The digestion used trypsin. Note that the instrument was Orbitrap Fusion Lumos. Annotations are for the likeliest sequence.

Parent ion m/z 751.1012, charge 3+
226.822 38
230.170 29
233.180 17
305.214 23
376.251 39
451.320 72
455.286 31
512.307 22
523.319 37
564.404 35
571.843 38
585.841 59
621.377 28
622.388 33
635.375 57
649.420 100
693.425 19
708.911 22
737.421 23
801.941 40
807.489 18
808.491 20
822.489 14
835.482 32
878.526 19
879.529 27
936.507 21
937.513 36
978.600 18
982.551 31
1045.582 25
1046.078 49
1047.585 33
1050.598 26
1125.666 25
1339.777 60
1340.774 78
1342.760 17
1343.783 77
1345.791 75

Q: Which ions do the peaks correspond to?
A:
y1: 451.320
y3: 649.420
y5: 835.482
y6: 982.551
b3²⁺: 455.286
b4²⁺: 512.307
b5²⁺: 585.841
b6²⁺: 635.375
b7²⁺: 708.911
b8²⁺: 737.421
b9²⁺: 801.941
cleaved tag: 305.214

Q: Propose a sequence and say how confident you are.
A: {"[+304.2071]-GK[+304.2071]DNFVFGEPTK[+304.2071]": "confident"}
Apparently also in the isolation window: [+304.2071]-AFVAGADIK[+304.2071] (2+), giving b2 523.319, y2 564.404, b3 622.388, b4 693.425, y5 807.489, y6 878.526, b7 936.507